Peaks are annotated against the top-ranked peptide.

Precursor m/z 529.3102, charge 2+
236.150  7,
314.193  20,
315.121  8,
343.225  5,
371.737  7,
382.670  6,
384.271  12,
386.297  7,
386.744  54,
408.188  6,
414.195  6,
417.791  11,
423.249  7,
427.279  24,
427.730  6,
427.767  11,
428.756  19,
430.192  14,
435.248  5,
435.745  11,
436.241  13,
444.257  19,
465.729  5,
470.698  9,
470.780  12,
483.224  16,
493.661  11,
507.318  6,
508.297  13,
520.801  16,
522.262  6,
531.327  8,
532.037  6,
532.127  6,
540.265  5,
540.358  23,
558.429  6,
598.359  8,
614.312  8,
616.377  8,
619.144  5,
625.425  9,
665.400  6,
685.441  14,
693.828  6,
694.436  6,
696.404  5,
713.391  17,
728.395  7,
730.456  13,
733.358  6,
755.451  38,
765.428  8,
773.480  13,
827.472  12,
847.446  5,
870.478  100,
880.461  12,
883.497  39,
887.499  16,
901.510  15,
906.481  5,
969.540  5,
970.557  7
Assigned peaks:
m/z 685.441: y5
m/z 343.225: y5²⁺
m/z 386.744: y6²⁺
m/z 887.499: y7
m/z 444.257: y7²⁺
m/z 614.312: b6
m/z 883.497: b8
m/z 314.193: y2-NH3
m/z 427.279: y3-NH3
m/z 540.358: y4-NH3
m/z 755.451: y6-NH3
m/z 870.478: y7-NH3
m/z 435.248: y7-H2O²⁺
m/z 435.745: y7-NH3²⁺
m/z 969.540: y8-NH3
m/z 483.224: b5-H2O
m/z 520.801: precursor-NH3²⁺
m/z 430.192: VDSQ internal
Leading candidate: AVDSQILRR
Reliability: 99%
Modified residues: none | Formula: C44H80N16O14 | Calculated monoisotopic mass: 1056.6040 Da | Precursor mass error: +1.8 ppm | Explained intensity: 52% | Backbone bonds with an ion: 5 of 8 | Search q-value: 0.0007 | Measured neutral mass: 1056.606 Da | Order not fixed by the main ion series: A1-V2, Q5-I6, L7-R8

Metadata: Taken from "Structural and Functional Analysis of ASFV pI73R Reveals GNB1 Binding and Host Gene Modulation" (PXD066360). The sample derives from Sus scrofa domesticus. Sample details: strain: WSL (wild boar lung cell line); material: cells; genotype: overexpression of ASFV pI73R-GFP. The proteins were cleaved with trypsin. The data come from timsTOF Pro.